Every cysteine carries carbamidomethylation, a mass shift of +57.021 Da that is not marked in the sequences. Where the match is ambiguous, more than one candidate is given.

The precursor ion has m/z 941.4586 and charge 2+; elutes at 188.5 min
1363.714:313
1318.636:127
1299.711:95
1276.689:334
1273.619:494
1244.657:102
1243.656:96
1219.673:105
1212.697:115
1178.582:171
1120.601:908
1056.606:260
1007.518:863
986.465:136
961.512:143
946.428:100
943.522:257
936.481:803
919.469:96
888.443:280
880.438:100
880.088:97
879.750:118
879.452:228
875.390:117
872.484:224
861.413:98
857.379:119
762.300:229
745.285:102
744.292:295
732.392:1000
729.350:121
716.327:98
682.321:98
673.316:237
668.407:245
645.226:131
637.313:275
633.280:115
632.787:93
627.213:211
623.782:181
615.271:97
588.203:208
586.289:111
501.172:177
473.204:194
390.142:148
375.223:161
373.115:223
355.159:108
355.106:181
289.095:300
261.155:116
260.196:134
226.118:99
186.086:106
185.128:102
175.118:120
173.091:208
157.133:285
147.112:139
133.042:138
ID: none found
Observed mass: 1880.903 Da

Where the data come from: Protein digestion was performed with trypsin. Instrument = Q Exactive; fragmentation = HCD.